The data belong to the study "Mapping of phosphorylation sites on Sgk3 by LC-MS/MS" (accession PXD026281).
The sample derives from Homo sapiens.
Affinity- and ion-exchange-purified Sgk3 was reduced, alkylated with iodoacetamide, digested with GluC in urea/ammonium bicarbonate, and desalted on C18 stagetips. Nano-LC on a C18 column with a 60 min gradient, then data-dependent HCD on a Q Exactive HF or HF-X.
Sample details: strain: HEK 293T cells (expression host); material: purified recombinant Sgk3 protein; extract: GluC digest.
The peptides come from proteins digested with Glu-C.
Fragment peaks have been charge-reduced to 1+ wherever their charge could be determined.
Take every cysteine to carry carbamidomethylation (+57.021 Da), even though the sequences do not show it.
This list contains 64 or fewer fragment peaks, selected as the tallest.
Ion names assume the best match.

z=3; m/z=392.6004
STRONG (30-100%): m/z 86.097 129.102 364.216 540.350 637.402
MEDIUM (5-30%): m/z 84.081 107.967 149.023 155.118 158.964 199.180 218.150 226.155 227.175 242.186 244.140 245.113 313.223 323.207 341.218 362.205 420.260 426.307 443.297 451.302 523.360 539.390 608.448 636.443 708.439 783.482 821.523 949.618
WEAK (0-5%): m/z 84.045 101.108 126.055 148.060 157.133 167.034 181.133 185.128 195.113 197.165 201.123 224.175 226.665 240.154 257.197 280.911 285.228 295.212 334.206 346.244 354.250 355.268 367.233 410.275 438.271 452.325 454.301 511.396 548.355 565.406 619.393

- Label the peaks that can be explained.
  Imm-K-NH3 84.081, Imm-L/I 86.097, Imm-K 101.108, int(LA-CO) 157.133, int(LA) 185.128, int(PP) 195.113, a2 199.180, y2-NH3 201.123, y2 218.150, int(PK) 226.155, b2 227.175, int(IK) 242.186, int(KK) 257.197, int(KLA) 313.223, int(PPK) 323.207, y3 346.244, int(PKK) 354.250, b3 355.268, int(KLAP) 410.275, int(PPPK) 420.260, int(IKLA) 426.307, y4 443.297, int(PPKK) 451.302, a5 511.396, b5 539.390, y5 540.350, int(PPPKK) 548.355, a6 608.448, b6 636.443, y6 637.402, y7 708.439, y8 821.523, y9 949.618

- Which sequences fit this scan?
  IIKLAPPPKKA [near certain]

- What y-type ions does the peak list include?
  y2, y3, y4, y5, y6, y7, y8 and y9.

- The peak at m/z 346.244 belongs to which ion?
  The ion y3 accounts for m/z 346.244: the last 3 residues (KKA), charge 1+.

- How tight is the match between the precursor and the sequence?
  The m/z should be 392.6007 in theory, so the error is -0.7 ppm.

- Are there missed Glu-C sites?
  No site was missed.